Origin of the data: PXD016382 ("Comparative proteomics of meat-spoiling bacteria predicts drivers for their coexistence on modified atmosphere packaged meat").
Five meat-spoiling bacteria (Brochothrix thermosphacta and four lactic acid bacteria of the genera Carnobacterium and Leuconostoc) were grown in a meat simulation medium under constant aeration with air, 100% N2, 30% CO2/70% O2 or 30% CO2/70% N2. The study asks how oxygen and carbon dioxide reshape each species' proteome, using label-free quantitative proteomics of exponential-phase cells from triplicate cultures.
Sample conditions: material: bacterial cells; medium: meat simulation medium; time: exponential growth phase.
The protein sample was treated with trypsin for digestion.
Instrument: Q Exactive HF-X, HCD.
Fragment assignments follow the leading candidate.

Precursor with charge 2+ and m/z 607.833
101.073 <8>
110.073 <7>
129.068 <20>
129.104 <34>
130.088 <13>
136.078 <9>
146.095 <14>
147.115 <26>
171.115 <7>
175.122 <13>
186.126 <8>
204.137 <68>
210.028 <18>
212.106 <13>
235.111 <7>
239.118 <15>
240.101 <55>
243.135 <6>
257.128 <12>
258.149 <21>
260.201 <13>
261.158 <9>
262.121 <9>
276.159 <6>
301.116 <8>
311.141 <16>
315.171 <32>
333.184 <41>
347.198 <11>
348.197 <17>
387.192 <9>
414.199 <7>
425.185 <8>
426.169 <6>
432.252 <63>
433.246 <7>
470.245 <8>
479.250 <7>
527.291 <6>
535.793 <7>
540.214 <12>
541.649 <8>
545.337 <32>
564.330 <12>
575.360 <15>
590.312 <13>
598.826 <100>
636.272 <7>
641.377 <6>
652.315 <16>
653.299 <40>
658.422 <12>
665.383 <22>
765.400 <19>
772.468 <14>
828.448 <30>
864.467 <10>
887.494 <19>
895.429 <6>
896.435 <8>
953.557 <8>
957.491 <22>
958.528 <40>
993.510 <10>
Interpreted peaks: 101.073: a_1, 129.104: y_1-H2O, 130.088: y_1-NH3, 147.115: y_1, 186.126: y_2-H2O, 204.137: y_2, 239.118: b_2-H2O, 240.101: b_2-NH3, 257.128: b_2, 301.116: internal-ADN, 311.141: b_3-NH3, 315.171: y_3-H2O, 333.184: y_3, 425.185: b_4-H2O, 426.169: b_4-NH3, 432.252: y_4, 540.214: b_5-NH3, 545.337: y_5, 598.826: precursor-H2O++, 652.315: b_6-H2O, 653.299: b_6-NH3, 658.422: y_6, 765.400: b_7-H2O, 772.468: y_7, 864.467: b_8-H2O, 887.494: y_8, 958.528: y_9, 993.510: b_9-H2O
Putative IDs:
- QQADNLIVEGK - 99%
Chemical formula: C51H87N15O19
Theoretical neutral mass: 1213.6303 Da
Explained intensity: 65%
Bonds covered: 9 of 10
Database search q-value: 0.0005
From protein: GTP pyrophosphokinase (rsh, A0A1D2KV69)
Precursor neutral mass: 1213.651 Da
Order not shown by the fragments: none
Likely co-fragmented peptide: SGLEYTFNKR, 2+, precursor 607.82. Ions: 175.122: y_1, 258.149: b_3, 387.192: b_4, 564.330: y_4, 665.383: y_5, 828.448: y_6, 957.491: y_7